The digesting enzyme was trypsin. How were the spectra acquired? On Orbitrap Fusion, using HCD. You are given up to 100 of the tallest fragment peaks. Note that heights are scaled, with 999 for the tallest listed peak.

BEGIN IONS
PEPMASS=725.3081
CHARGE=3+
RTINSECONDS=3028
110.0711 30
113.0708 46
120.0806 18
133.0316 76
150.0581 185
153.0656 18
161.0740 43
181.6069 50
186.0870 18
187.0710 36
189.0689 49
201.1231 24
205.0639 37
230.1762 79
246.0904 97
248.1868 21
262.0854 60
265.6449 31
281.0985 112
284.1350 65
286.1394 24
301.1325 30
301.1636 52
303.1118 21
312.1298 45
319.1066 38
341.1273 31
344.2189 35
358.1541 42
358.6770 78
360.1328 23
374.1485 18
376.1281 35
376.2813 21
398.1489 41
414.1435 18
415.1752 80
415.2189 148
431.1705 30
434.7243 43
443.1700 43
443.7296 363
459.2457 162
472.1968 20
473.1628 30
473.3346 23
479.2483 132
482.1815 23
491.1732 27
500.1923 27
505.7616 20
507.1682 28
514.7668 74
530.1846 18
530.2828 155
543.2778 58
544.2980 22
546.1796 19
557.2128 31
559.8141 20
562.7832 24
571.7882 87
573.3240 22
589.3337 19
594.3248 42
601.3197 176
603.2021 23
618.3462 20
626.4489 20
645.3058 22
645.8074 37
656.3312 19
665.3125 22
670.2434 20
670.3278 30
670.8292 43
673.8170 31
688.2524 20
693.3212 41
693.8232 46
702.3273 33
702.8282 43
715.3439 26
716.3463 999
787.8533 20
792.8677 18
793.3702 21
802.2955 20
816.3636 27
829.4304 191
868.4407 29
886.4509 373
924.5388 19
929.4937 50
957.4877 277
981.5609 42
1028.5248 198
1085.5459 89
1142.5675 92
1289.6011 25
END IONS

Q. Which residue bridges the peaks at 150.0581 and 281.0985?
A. It works out to 131.0404, which fits methionine (M) (residue mass 131.0405).

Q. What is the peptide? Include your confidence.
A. [+229.1629]-NDAADLGAAGGM[+15.9949]GGMGGMGGMM (very high, 99%)

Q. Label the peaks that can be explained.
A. 150.06 = y1, 281.10 = y2, 344.22 = b1, 459.25 = b2, 530.28 = b3, 601.32 = b4, 716.35 = b5, 829.43 = b6, 886.45 = b7, 957.49 = b8, 1028.52 = b9, 1085.55 = b10, 1142.57 = b11, 1289.60 = b12, 868.44 = b7-H2O, 573.32 = a4, 929.49 = a8, 161.07 = int. GM-CO, 186.09 = int. AGG, 187.07 = int. DA, 189.07 = int. GM, 205.06 = int. GM[+15.9949], 246.09 = int. GGM, 262.09 = int. GGM[+15.9949], 286.14 = int. DLG, 303.11 = int. GGMG, 319.11 = int. GGM[+15.9949]G

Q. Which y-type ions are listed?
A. y1 and y2.